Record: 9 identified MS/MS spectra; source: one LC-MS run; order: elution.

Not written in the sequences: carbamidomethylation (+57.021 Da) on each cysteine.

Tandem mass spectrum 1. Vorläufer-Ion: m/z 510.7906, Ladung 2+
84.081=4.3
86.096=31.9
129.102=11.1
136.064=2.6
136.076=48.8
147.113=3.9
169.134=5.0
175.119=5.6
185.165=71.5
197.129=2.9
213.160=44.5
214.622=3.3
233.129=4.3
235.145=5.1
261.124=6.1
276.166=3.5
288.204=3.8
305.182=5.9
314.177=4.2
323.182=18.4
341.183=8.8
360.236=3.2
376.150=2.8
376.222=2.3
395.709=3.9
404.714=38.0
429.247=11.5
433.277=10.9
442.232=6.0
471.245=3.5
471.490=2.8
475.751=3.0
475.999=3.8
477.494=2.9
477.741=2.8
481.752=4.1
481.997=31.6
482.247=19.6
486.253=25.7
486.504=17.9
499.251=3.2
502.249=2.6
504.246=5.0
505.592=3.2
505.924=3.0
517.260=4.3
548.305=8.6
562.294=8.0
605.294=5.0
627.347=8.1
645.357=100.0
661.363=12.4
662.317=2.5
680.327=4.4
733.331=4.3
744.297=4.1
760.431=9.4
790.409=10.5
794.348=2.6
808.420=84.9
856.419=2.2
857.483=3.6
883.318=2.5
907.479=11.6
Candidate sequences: {"LVYPDKTGK": "99%"}
Explained peaks:
84.081 → immonium K-NH3
86.096 → immonium L/I
129.102 → y1-H2O
136.076 → immonium Y
147.113 → y1
185.165 → a2
213.160 → b2
233.129 → int YP-CO
261.124 → int YP
305.182 → y3
314.177 → y6-H2O++
323.182 → y6++
341.183 → int PDK
376.150 → int YPD
376.222 → b3
395.709 → y7-H2O++
404.714 → y7++
433.277 → y4
442.232 → int PDKT
499.251 → int PDKTG
504.246 → int YPDK
548.305 → y5
627.347 → y6-H2O
645.357 → y6
790.409 → y7-H2O
808.420 → y7

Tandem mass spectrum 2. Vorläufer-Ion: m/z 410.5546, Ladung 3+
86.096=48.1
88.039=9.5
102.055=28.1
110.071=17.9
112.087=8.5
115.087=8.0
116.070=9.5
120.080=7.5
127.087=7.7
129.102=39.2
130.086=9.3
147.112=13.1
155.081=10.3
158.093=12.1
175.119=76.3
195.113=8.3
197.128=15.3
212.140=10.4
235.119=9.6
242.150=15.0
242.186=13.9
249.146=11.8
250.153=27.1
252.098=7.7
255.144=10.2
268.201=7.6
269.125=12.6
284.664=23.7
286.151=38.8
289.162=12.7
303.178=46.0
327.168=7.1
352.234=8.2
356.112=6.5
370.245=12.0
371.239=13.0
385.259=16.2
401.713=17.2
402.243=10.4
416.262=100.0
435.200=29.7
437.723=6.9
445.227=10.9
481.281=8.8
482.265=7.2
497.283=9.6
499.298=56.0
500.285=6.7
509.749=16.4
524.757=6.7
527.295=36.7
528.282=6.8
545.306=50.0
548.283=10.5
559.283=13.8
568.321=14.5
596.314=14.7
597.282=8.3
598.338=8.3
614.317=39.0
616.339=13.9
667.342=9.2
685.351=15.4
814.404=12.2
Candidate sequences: {"KLQEDAELQR": "99%"}
Explained peaks:
86.096 → immonium L/I
88.039 → immonium D
102.055 → immonium E
112.087 → immonium R-NH3
158.093 → y1-NH3
175.119 → y1
242.150 → int LQ
242.186 → b2
286.151 → y2-NH3
303.178 → y2
352.234 → b3-H2O
370.245 → b3
416.262 → y3
481.281 → b4-H2O
482.265 → b4-NH3
527.295 → y4-H2O
545.306 → y4
597.282 → b5-NH3
598.338 → y5-H2O
614.317 → b5
616.339 → y5
667.342 → b6-H2O
685.351 → b6
814.404 → b7

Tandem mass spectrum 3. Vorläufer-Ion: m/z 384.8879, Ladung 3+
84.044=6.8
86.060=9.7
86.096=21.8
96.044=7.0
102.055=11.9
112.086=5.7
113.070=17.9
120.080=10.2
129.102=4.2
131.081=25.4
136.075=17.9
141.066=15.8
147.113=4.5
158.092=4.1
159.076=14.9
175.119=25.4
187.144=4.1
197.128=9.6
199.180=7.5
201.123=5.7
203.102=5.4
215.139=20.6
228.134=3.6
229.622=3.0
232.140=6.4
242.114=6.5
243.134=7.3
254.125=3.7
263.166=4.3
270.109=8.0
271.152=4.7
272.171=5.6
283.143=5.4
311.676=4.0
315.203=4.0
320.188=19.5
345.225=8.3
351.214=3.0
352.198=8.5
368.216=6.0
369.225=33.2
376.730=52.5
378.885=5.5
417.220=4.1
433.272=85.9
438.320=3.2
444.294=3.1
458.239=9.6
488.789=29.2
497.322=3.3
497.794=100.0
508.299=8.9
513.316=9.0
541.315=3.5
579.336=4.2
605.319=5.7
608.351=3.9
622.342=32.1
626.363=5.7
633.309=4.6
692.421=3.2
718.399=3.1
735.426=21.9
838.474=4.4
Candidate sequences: {"GTELLNRPPR": "99%"}
Explained peaks:
84.044 → immonium E-H2O
86.096 → immonium L/I
102.055 → immonium E
112.086 → immonium R-NH3
131.081 → a2
141.066 → b2-H2O
158.092 → y1-NH3
159.076 → b2
175.119 → y1
215.139 → int EL-CO
228.134 → int LN
243.134 → int EL
263.166 → y4++
270.109 → b3-H2O
271.152 → int NR
272.171 → y2
311.676 → y5-NH3++
320.188 → y5++
351.214 → y3-H2O
352.198 → y3-NH3
368.216 → y6-NH3++
369.225 → y3
376.730 → y6++
378.885 → precursor-H2O+++
433.272 → y7++
488.789 → y8-H2O++
497.322 → int LLNR
497.794 → y8++
508.299 → y4-NH3
622.342 → y5-NH3
735.426 → y6-NH3

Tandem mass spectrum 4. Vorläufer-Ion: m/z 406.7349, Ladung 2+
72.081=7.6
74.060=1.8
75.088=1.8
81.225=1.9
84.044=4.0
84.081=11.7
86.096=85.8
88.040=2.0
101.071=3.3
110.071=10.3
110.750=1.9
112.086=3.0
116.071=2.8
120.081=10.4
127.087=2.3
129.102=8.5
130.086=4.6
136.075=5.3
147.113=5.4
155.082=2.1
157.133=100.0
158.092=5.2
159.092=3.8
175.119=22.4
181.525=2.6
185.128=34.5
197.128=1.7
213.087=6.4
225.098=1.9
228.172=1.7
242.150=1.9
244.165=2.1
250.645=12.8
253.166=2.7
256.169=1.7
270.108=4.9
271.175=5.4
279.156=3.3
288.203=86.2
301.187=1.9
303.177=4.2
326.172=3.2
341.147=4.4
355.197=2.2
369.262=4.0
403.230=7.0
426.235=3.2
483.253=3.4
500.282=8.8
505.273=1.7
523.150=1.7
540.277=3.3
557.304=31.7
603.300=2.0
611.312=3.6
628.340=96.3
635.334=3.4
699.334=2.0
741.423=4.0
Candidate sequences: {"ALAGPDLR": "99%"}
Explained peaks:
86.096 → immonium L/I
88.040 → immonium D
112.086 → immonium R-NH3
127.087 → int GP-CO
155.082 → int GP
157.133 → a2
158.092 → y1-NH3
175.119 → y1
185.128 → b2
213.087 → int PD
228.172 → a3
242.150 → int LAG
250.645 → y4++
270.108 → int GPD
271.175 → y2-NH3
279.156 → y5++
288.203 → y2
326.172 → int PDL
341.147 → int AGPD
403.230 → y3
483.253 → y4-NH3
500.282 → y4
540.277 → y5-NH3
557.304 → y5
611.312 → y6-NH3
628.340 → y6
741.423 → y7

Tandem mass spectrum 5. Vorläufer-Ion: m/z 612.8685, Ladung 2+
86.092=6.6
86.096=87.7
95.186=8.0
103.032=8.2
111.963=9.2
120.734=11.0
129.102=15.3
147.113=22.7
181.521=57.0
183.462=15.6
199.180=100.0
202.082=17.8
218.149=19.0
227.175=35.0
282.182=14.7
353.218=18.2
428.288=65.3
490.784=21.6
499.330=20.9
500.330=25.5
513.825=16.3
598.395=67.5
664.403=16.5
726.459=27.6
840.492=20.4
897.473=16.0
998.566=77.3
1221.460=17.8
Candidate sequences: {"LLGTNGAPAALVK": "90%"}
Explained peaks:
86.096 → immonium L/I
129.102 → y1-H2O
147.113 → y1
199.180 → a2
227.175 → b2
353.218 → int PAAL
490.784 → y11-H2O++
598.395 → y6
726.459 → y8
840.492 → y9
998.566 → y11

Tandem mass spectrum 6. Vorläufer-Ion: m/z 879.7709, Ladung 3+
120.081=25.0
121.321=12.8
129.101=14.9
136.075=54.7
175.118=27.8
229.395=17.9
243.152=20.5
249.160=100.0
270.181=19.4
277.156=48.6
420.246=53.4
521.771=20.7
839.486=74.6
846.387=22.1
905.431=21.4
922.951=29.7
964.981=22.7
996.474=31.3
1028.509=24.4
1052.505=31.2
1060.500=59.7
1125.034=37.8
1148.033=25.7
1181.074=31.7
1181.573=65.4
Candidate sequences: {"YILQQFEEM[+15.9949]GLVESDPEKPGRR": "90%"}
Explained peaks:
120.081 → immonium F
136.075 → immonium Y
175.118 → y1
243.152 → y4++
249.160 → a2
270.181 → int GLV
277.156 → b2
420.246 → y7++
839.486 → y7
905.431 → b7-NH3
922.951 → y16++
996.474 → y17++
1028.509 → y18-CH4SO++
1060.500 → y18++
1181.074 → y20++
1181.573 → y20++ iso1

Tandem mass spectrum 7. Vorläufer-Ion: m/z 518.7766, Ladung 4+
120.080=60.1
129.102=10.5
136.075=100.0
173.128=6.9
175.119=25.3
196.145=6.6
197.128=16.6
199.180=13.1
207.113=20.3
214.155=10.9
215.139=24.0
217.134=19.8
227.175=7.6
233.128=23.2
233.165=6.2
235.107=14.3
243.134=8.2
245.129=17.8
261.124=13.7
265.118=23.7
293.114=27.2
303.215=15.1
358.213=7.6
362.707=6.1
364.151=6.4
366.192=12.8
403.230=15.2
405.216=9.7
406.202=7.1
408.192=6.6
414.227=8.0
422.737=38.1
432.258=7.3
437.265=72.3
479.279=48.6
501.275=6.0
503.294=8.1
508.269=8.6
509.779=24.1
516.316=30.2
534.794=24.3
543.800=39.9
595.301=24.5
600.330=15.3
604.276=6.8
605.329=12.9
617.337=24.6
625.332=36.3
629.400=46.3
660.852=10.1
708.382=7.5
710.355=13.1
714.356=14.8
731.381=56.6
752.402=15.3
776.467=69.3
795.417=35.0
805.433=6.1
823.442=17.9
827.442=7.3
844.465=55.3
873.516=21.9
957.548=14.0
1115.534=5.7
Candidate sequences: {"FKEISFAYEILNNAEKR": "99%"}
Explained peaks:
120.080 → immonium F
136.075 → immonium Y
175.119 → y1
199.180 → int IL-CO
207.113 → int SF-CO
215.139 → int EI-CO
227.175 → int IL
235.107 → int SF
243.134 → int EI
265.118 → int YE-CO
293.114 → int YE
303.215 → y2
364.151 → int AYE
366.192 → y6++
405.216 → b3
414.227 → y7-NH3++
422.737 → y7++
432.258 → y3
479.279 → y8++
501.275 → b4-NH3
503.294 → y4
534.794 → y9-H2O++
543.800 → y9++
605.329 → b5
617.337 → y5
625.332 → y10++
660.852 → y11++
714.356 → y6-NH3
731.381 → y6
752.402 → b6
805.433 → b7-H2O
823.442 → b7
827.442 → y7-NH3
844.465 → y7
957.548 → y8
1115.534 → b9

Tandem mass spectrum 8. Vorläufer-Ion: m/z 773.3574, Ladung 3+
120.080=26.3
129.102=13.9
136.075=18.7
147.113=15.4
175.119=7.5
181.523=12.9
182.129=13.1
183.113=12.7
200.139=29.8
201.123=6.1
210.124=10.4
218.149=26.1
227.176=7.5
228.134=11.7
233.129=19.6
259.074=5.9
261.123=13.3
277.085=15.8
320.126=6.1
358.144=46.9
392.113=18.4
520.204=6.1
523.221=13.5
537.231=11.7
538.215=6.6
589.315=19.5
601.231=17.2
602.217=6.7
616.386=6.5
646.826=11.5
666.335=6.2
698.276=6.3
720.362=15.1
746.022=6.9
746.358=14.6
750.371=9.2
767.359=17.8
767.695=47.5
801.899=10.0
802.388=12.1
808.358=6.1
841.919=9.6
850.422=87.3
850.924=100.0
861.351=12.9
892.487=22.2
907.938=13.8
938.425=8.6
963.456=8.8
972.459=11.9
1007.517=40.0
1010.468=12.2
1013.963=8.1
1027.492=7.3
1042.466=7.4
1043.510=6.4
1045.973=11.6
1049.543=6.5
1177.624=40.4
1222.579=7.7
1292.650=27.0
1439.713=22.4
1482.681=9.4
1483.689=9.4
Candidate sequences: {"QVM[+15.9949]EDPYFDGIDFERLEAK": "99%"}
Explained peaks:
120.080 → immonium F
129.102 → y1-H2O
136.075 → immonium Y
147.113 → y1
200.139 → a2
201.123 → y2-NH3
210.124 → b2-H2O
218.149 → y2
228.134 → b2
233.129 → int PY-CO
259.074 → int M[+15.9949]E-H2O
261.123 → int PY
277.085 → int M[+15.9949]E
320.126 → int FDG
358.144 → b3-NH3
392.113 → int M[+15.9949]ED
523.221 → int DPYF
589.315 → y10++
601.231 → b5-H2O
602.217 → b5-NH3
616.386 → y5
646.826 → y11++
698.276 → b6-H2O
720.362 → y12++
767.359 → precursor-H2O+++
767.695 → precursor-NH3+++
801.899 → y13++
841.919 → y14-NH3++
850.422 → y14++
850.924 → y14++ iso1
861.351 → b7-H2O
892.487 → y7
907.938 → y15++
963.456 → y16-H2O++
972.459 → y16++
1007.517 → y8
1042.466 → b17-NH3++
1045.973 → y17++
1177.624 → y10
1292.650 → y11
1439.713 → y12

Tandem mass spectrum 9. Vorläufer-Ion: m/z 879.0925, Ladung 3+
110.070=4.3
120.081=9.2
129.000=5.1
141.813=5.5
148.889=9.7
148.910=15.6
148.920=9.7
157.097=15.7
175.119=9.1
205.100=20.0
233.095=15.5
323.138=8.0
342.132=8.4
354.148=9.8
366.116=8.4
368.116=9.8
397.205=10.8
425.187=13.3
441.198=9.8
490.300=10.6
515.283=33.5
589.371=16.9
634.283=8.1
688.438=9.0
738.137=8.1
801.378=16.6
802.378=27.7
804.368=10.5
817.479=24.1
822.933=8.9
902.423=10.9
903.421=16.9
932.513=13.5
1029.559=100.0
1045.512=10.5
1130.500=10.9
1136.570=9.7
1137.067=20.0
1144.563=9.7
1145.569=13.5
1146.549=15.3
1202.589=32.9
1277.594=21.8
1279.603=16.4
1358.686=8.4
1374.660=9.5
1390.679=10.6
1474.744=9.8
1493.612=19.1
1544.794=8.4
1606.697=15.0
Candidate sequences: {"TMMGLCIFHADSEIPDEVVTTIR": "99%"}
Explained peaks:
110.070 → immonium H
120.081 → immonium F
175.119 → y1
205.100 → a2
233.095 → b2
342.132 → int PDE
441.198 → int PDEV
490.300 → y4
515.283 → y9++
589.371 → y5
688.438 → y6
817.479 → y7
932.513 → y8
1029.559 → y9
1136.570 → y20++
1137.067 → y20++ iso1
1493.612 → b13
1544.794 → y14
1606.697 → b14

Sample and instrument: The specimen is from Toxoplasma gondii ME49. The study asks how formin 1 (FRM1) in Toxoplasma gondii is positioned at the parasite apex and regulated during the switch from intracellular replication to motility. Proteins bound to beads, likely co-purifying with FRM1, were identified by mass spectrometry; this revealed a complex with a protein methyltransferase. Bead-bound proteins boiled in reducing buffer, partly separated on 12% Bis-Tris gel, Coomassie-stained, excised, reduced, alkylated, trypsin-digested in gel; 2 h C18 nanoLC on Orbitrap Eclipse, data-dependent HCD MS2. The sample: strain: ME49; extract: in-gel tryptic digest. Protein digestion was performed with trypsin. The measurements were made on Orbitrap Eclipse.